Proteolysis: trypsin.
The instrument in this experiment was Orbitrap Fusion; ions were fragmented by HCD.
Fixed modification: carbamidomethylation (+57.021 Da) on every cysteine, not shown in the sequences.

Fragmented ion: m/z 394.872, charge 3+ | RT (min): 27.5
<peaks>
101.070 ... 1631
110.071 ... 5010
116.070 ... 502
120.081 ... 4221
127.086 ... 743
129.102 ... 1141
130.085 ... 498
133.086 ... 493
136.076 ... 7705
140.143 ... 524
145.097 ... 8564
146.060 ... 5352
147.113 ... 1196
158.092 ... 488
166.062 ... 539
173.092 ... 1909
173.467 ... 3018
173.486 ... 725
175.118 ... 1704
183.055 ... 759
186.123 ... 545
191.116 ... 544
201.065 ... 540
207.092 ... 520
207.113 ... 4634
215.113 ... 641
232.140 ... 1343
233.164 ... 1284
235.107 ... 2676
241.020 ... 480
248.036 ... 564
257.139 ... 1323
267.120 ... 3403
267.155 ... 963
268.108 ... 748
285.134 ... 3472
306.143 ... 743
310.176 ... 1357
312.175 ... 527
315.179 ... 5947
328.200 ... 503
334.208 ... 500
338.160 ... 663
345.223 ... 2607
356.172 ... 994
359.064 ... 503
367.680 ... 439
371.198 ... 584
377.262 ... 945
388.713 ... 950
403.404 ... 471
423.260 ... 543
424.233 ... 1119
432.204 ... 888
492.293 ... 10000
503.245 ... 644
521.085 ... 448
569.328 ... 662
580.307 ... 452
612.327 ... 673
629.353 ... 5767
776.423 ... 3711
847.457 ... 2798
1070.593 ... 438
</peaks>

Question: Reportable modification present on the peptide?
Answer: No, there is none to report.

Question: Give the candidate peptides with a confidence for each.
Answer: TAYAFHFLGR - 99%

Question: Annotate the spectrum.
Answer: 110.071 -> immonium H | 120.081 -> immonium F | 136.076 -> immonium Y | 145.097 -> a2 | 158.092 -> y1-17 | 173.092 -> b2 | 175.118 -> y1 | 207.113 -> int AY-28 | 215.113 -> y2-17 | 232.140 -> y2 | 235.107 -> int AY | 257.139 -> int FH-28 | 285.134 -> int FH | 306.143 -> int AYA | 315.179 -> y5^2 | 328.200 -> y3-17 | 345.223 -> y3 | 356.172 -> int AFH | 388.713 -> y6^2 | 424.233 -> y7^2 | 432.204 -> int FHF | 492.293 -> y4 | 612.327 -> y5-17 | 629.353 -> y5 | 776.423 -> y6 | 847.457 -> y7

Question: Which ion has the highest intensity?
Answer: m/z 492.293 is identified as y4, representing the last 4 residues (FLGR), charge 1+.